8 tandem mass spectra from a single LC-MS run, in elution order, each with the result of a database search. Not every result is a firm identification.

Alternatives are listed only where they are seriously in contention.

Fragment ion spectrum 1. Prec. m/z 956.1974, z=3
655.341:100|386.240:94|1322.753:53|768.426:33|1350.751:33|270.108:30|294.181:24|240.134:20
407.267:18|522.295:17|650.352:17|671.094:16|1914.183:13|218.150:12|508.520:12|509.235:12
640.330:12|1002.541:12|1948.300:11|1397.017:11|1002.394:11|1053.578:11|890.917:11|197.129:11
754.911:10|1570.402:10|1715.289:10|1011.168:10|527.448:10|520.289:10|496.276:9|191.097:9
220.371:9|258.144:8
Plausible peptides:
1. INGNQSIGIRPTVPPVIDQVLPGDPAAK: 90%
Calculated mass: 2865.5712 Da | Explained intensity: 72% | Neutral mass: 2865.570 Da | Stretches of unproven order: I1-R10, P11-V13, P14-V20, P22-D24, P25-A26, A27-K28
Fragment assignments:
655.341:100 [y7]|386.240:94 [y4]|1322.753:53 [a13]|768.426:33 [y8]|1350.751:33 [b13]|270.108:30 [int PGD]|294.181:24 [int VPP]|240.134:20 [int PAA]
407.267:18 [int PPVI]|522.295:17 [int PPVID]|650.352:17 [int PPVIDQ]|671.094:16 [none]|1914.183:13 [none]|218.150:12 [y2]|508.520:12 [none]|509.235:12 [int PGDPAA]
640.330:12 [none]|1002.541:12 [none]|1948.300:11 [none]|1397.017:11 [none]|1002.394:11 [none]|1053.578:11 [b10]|890.917:11 [none]|197.129:11 [int VP]
754.911:10 [none]|1570.402:10 [none]|1715.289:10 [none]|1011.168:10 [none]|527.448:10 [none]|520.289:10 [none]|496.276:9 [none]|191.097:9 [none]
220.371:9 [none]|258.144:8 [int SIG]

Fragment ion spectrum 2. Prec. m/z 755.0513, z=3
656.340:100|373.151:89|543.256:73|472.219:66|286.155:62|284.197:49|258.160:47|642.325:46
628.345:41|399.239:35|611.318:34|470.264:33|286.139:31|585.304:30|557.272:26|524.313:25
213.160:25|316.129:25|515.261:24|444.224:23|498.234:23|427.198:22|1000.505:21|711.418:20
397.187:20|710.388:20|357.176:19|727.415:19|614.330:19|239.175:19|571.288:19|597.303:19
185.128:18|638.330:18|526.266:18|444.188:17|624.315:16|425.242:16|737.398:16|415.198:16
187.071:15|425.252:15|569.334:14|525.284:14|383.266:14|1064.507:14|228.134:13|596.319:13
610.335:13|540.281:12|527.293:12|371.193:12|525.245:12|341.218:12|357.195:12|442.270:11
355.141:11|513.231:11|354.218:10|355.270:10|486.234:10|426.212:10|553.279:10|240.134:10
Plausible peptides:
1. LAGLLNNM[Oxidation]VASVPMVM[Oxidation]NAVMR: 30%
2. LAGLLNNM[Oxidation]VASVPM[Oxidation]VMNAVMR: 15%
3. LAGLLNNM[Oxidation]VASVPMVMNAVM[Oxidation]R: 10%
These differ only in where the modification sits.
Neutral mass: 2262.132 Da
Fragment assignments (best match):
656.340:100 [none]|373.151:89 [none]|543.256:73 [none]|472.219:66 [none]|286.155:62 [none]|284.197:49 [none]|258.160:47 [none]|642.325:46 [none]
628.345:41 [none]|399.239:35 [none]|611.318:34 [none]|470.264:33 [none]|286.139:31 [none]|585.304:30 [none]|557.272:26 [none]|524.313:25 [none]
213.160:25 [none]|316.129:25 [none]|515.261:24 [none]|444.224:23 [none]|498.234:23 [none]|427.198:22 [none]|1000.505:21 [y9-CH4SO]|711.418:20 [none]
397.187:20 [none]|710.388:20 [none]|357.176:19 [none]|727.415:19 [none]|614.330:19 [none]|239.175:19 [none]|571.288:19 [none]|597.303:19 [none]
185.128:18 [b2]|638.330:18 [none]|526.266:18 [none]|444.188:17 [none]|624.315:16 [none]|425.242:16 [none]|737.398:16 [none]|415.198:16 [none]
187.071:15 [none]|425.252:15 [none]|569.334:14 [none]|525.284:14 [none]|383.266:14 [none]|1064.507:14 [y9]|228.134:13 [none]|596.319:13 [none]
610.335:13 [none]|540.281:12 [none]|527.293:12 [none]|371.193:12 [none]|525.245:12 [none]|341.218:12 [none]|357.195:12 [none]|442.270:11 [none]
355.141:11 [none]|513.231:11 [none]|354.218:10 [none]|355.270:10 [none]|486.234:10 [none]|426.212:10 [none]|553.279:10 [none]|240.134:10 [none]

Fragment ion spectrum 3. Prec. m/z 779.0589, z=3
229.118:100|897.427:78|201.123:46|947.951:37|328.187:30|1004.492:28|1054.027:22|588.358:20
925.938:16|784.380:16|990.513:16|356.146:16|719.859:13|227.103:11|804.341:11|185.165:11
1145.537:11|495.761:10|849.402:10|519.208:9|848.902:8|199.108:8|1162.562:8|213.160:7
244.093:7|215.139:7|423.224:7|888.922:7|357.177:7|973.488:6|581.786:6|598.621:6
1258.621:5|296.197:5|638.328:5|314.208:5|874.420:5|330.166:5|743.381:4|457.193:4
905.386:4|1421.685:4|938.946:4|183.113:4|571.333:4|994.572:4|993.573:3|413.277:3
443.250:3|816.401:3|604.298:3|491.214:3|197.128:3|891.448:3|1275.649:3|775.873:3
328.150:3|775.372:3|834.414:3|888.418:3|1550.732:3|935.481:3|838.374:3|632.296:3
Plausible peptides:
1. VEVITPEEYLGDVMGDLSGRR: 99%
Calculated mass: 2334.1526 Da | Explained intensity: 87% | Neutral mass: 2334.155 Da | Stretches of unproven order: V1-E2, G11-D12, M14-D16, L17-R21
Fragment assignments:
229.118:100 [b2]|897.427:78 [y16²⁺]|201.123:46 [a2]|947.951:37 [y17²⁺]|328.187:30 [b3]|1004.492:28 [y18²⁺]|1054.027:22 [y19²⁺]|588.358:20 [y5]
925.938:16 [none]|784.380:16 [y14²⁺]|990.513:16 [y9]|356.146:16 [int PEE]|719.859:13 [y13²⁺]|227.103:11 [int PE]|804.341:11 [none]|185.165:11 [int VI-CO]
1145.537:11 [y11-NH3]|495.761:10 [y9²⁺]|849.402:10 [y15²⁺ 13C]|519.208:9 [int PEEY]|848.902:8 [y15²⁺]|199.108:8 [int TP]|1162.562:8 [y11]|213.160:7 [int VI]
244.093:7 [none]|215.139:7 [int IT]|423.224:7 [none]|888.922:7 [y16-NH3²⁺]|357.177:7 [none]|973.488:6 [y9-NH3]|581.786:6 [y11²⁺]|598.621:6 [none]
1258.621:5 [y12-NH3]|296.197:5 [int VIT-H2O]|638.328:5 [y12²⁺]|314.208:5 [int VIT]|874.420:5 [y8-NH3]|330.166:5 [none]|743.381:4 [y7-NH3]|457.193:4 [int TPEE]
905.386:4 [none]|1421.685:4 [y13-NH3]|938.946:4 [y17-H2O²⁺]|183.113:4 [none]|571.333:4 [y5-NH3]|994.572:4 [none]|993.573:3 [none]|413.277:3 [none]
443.250:3 [int EVIT]|816.401:3 [none]|604.298:3 [none]|491.214:3 [none]|197.128:3 [int IT-H2O]|891.448:3 [y8]|1275.649:3 [y12]|775.873:3 [y14-NH3²⁺]
328.150:3 [int TPE]|775.372:3 [y14-H2O²⁺]|834.414:3 [none]|888.418:3 [y16-H2O²⁺]|1550.732:3 [y14-NH3]|935.481:3 [none]|838.374:3 [none]|632.296:3 [int PEEYL]

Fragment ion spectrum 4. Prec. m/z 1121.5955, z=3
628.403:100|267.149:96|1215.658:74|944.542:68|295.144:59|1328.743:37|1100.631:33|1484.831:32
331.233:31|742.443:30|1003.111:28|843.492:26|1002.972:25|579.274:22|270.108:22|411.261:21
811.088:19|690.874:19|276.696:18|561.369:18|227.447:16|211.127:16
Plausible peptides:
1. FFIDTASLDEIKAANELGVLDGVTTNPSLIAK: 90%
Calculated mass: 3361.7657 Da | Explained intensity: 75% | Neutral mass: 3361.765 Da | Stretches of unproven order: I3-L17, G18-V19, G22-V23, P27-L29, I30-K32
Fragment assignments:
628.403:100 [y6]|267.149:96 [a2]|1215.658:74 [y12]|944.542:68 [y9]|295.144:59 [b2]|1328.743:37 [y13]|1100.631:33 [y11]|1484.831:32 [y15]
331.233:31 [y3]|742.443:30 [y7]|1003.111:28 [none]|843.492:26 [y8]|1002.972:25 [none]|579.274:22 [none]|270.108:22 [none]|411.261:21 [int PSLI]
811.088:19 [none]|690.874:19 [none]|276.696:18 [none]|561.369:18 [none]|227.447:16 [none]|211.127:16 [none]

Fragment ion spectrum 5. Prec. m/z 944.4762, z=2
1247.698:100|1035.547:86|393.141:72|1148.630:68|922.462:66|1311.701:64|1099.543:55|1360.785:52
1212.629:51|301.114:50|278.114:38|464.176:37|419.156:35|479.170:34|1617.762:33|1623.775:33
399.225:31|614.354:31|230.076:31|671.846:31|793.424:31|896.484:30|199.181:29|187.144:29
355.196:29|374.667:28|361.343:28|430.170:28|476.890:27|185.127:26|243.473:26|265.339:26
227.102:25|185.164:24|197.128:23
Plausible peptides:
1. YNDAIVILESLM[Oxidation]FSTR: 90%
Calculated mass: 1886.9448 Da | Explained intensity: 57% | Neutral mass: 1886.938 Da | Stretches of unproven order: Y1-N2, L8-R16
Fragment assignments:
1247.698:100 [y11-CH4SO]|1035.547:86 [y9-CH4SO]|393.141:72 [b3]|1148.630:68 [y10-CH4SO]|922.462:66 [y8-CH4SO]|1311.701:64 [y11]|1099.543:55 [y9]|1360.785:52 [y12-CH4SO]
1212.629:51 [y10]|301.114:50 [int NDA]|278.114:38 [b2]|464.176:37 [b4]|419.156:35 [none]|479.170:34 [none]|1617.762:33 [none]|1623.775:33 [none]
399.225:31 [int DAIV]|614.354:31 [none]|230.076:31 [none]|671.846:31 [none]|793.424:31 [y7-CH4SO]|896.484:30 [none]|199.181:29 [none]|187.144:29 [none]
355.196:29 [none]|374.667:28 [none]|361.343:28 [none]|430.170:28 [none]|476.890:27 [none]|185.127:26 [none]|243.473:26 [none]|265.339:26 [none]
227.102:25 [none]|185.164:24 [none]|197.128:23 [none]

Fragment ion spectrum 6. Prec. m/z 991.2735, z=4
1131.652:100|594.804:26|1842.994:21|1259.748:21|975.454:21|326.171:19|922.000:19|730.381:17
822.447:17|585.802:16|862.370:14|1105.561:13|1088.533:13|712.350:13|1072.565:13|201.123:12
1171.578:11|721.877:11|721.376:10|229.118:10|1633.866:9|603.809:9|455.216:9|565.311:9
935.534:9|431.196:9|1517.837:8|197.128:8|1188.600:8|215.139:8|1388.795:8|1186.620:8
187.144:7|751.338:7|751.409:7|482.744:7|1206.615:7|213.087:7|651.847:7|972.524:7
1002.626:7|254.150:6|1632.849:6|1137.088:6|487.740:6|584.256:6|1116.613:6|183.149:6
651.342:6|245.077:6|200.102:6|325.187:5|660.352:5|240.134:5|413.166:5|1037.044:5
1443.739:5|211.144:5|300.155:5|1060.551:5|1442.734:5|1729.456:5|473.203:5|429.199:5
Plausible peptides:
1. QAGLDEHQLLTLASIVEAETPLDEEKPVIASVYLNR: 99%
Calculated mass: 3961.0684 Da | Explained intensity: 83% | Neutral mass: 3961.065 Da | Stretches of unproven order: Q1-A2, G3-H7, Q8-L10, A13-I15, P21-L22, P27-V28, S31-V32, Y33-R36
Fragment assignments:
1131.652:100 [y10]|594.804:26 [b11-H2O²⁺]|1842.994:21 [y16]|1259.748:21 [y11]|975.454:21 [b9-NH3]|326.171:19 [int PLD]|922.000:19 [y16²⁺]|730.381:17 [b14-H2O²⁺]
822.447:17 [y7]|585.802:16 [none]|862.370:14 [b8-NH3]|1105.561:13 [b10]|1088.533:13 [b10-NH3]|712.350:13 [int PLDEEK]|1072.565:13 [y19²⁺]|201.123:12 [int SI]
1171.578:11 [none]|721.877:11 [none]|721.376:10 [none]|229.118:10 [int LD]|1633.866:9 [y14 13C]|603.809:9 [b11²⁺]|455.216:9 [int PLDE]|565.311:9 [y4]
935.534:9 [y8]|431.196:9 [b8-H2O²⁺]|1517.837:8 [y13]|197.128:8 [int PV]|1188.600:8 [b11-H2O]|215.139:8 [int LT]|1388.795:8 [y12]|1186.620:8 [y21²⁺]
187.144:7 [int LT-CO]|751.338:7 [b7]|751.409:7 [y6]|482.744:7 [none]|1206.615:7 [b11]|213.087:7 [none]|651.847:7 [b12-H2O²⁺ 13C]|972.524:7 [y17²⁺]
1002.626:7 [none]|254.150:6 [none]|1632.849:6 [y14]|1137.088:6 [y20²⁺]|487.740:6 [b9-H2O²⁺]|584.256:6 [int PLDEE]|1116.613:6 [none]|183.149:6 [int PL-CO]
651.342:6 [b12-H2O²⁺]|245.077:6 [int DE]|200.102:6 [b2]|325.187:5 [none]|660.352:5 [b12²⁺]|240.134:5 [none]|413.166:5 [none]|1037.044:5 [y18²⁺]
1443.739:5 [none]|211.144:5 [int PL]|300.155:5 [int VEA]|1060.551:5 [b20²⁺]|1442.734:5 [none]|1729.456:5 [none]|473.203:5 [none]|429.199:5 [int VEAE]

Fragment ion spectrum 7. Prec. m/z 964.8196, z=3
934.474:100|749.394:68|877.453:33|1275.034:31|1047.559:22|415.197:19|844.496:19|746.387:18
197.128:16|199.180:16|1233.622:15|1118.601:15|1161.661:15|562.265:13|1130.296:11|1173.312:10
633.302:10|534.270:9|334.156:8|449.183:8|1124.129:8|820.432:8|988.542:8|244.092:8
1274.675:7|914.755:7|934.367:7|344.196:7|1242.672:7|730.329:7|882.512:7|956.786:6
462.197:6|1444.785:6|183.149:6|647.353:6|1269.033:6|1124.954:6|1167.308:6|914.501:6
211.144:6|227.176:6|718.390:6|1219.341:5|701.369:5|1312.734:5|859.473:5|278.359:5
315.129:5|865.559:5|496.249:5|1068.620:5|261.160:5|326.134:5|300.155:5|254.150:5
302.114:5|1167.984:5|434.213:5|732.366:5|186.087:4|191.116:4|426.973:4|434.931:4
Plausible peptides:
1. LDWFIALADDTGLEVDALGGAPGVYSAR: 90%
Calculated mass: 2891.4341 Da | Explained intensity: 54% | Neutral mass: 2891.437 Da | Stretches of unproven order: L1-W3, I5-A6, A8-V15, P22-V24, Y25-R28
Fragment assignments:
934.474:100 [y10]|749.394:68 [y7]|877.453:33 [y9]|1275.034:31 [none]|1047.559:22 [y11]|415.197:19 [b3]|844.496:19 [none]|746.387:18 [b6]
197.128:16 [none]|199.180:16 [none]|1233.622:15 [y13]|1118.601:15 [y12]|1161.661:15 [none]|562.265:13 [b4]|1130.296:11 [none]|1173.312:10 [none]
633.302:10 [none]|534.270:9 [a4]|334.156:8 [int WF]|449.183:8 [int DWF]|1124.129:8 [none]|820.432:8 [y8]|988.542:8 [none]|244.092:8 [none]
1274.675:7 [none]|914.755:7 [none]|934.367:7 [none]|344.196:7 [none]|1242.672:7 [none]|730.329:7 [none]|882.512:7 [none]|956.786:6 [none]
462.197:6 [none]|1444.785:6 [none]|183.149:6 [none]|647.353:6 [none]|1269.033:6 [none]|1124.954:6 [none]|1167.308:6 [none]|914.501:6 [none]
211.144:6 [none]|227.176:6 [none]|718.390:6 [a6]|1219.341:5 [none]|701.369:5 [none]|1312.734:5 [none]|859.473:5 [b7]|278.359:5 [none]
315.129:5 [none]|865.559:5 [none]|496.249:5 [y4]|1068.620:5 [none]|261.160:5 [int FI]|326.134:5 [none]|300.155:5 [int LAD]|254.150:5 [int PGV]
302.114:5 [int DW]|1167.984:5 [none]|434.213:5 [none]|732.366:5 [y7-NH3]|186.087:4 [int GGA]|191.116:4 [none]|426.973:4 [none]|434.931:4 [none]

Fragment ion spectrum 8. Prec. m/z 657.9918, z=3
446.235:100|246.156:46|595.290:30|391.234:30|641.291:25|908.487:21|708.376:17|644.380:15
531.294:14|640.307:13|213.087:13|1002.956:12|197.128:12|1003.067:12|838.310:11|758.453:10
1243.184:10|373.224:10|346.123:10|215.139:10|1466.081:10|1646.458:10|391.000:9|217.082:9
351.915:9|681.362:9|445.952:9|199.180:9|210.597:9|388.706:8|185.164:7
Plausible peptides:
1. TDEEAYELLSLLGM[Oxidation]PFK: 90%
Calculated mass: 1970.9547 Da | Explained intensity: 51% | Neutral mass: 1970.954 Da | Stretches of unproven order: T1-D2, E4-E7, S10-L11, G13-M14, P15-K17
Fragment assignments:
446.235:100 [y8-NH3²⁺]|246.156:46 [none]|595.290:30 [y5]|391.234:30 [y3]|641.291:25 [none]|908.487:21 [y8]|708.376:17 [y6]|644.380:15 [y6-CH4SO]
531.294:14 [y5-CH4SO]|640.307:13 [none]|213.087:13 [none]|1002.956:12 [none]|197.128:12 [none]|1003.067:12 [none]|838.310:11 [b7]|758.453:10 [none]
1243.184:10 [none]|373.224:10 [y3-H2O]|346.123:10 [b3]|215.139:10 [none]|1466.081:10 [none]|1646.458:10 [none]|391.000:9 [none]|217.082:9 [b2]
351.915:9 [none]|681.362:9 [none]|445.952:9 [none]|199.180:9 [none]|210.597:9 [none]|388.706:8 [none]|185.164:7 [none]

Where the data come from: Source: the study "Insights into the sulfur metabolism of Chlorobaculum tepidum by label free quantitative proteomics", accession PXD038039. The sample material stems from Chlorobaculum tepidum TLS. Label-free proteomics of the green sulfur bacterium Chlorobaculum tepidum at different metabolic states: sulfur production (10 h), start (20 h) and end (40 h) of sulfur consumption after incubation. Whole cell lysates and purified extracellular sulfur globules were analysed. Conditions of this sample: material: whole cell lysate; time: 40 hours post incubation. The peptides result from digestion with trypsin. Fragmented by HCD.